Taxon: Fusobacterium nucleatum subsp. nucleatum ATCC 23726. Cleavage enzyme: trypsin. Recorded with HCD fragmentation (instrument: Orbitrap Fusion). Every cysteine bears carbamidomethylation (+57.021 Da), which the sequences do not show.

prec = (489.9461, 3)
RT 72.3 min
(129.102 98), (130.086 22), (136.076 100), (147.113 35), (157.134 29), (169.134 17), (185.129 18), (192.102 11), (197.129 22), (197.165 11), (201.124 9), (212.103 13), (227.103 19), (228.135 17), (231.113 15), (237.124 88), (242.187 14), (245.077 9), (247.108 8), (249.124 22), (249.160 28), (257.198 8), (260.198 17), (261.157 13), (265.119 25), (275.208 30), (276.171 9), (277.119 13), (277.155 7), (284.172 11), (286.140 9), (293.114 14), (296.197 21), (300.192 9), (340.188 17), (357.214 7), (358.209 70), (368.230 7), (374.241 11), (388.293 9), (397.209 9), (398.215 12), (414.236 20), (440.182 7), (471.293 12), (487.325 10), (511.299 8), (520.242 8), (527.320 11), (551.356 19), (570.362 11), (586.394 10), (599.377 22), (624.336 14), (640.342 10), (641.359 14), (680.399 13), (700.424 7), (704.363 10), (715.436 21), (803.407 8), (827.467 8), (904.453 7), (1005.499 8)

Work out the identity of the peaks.
147.113  y1
275.208  y2
388.293  y3
551.356  y4
680.399  y5
827.467  y6
242.187  b2
414.236  b4
527.320  b5
641.359  b6
129.102  y1-H2O
130.086  y1-NH3
257.198  y2-H2O
397.209  b4-NH3
624.336  b6-NH3
286.140  internal IGD
440.182  internal FEY
136.076  immonium Y

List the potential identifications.
KIGDLNFEYIKK (99%)

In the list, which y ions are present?
y1, y2, y3, y4, y5 and y6.

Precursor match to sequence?
The error is +2.1 ppm relative to the theoretical m/z of 489.9450.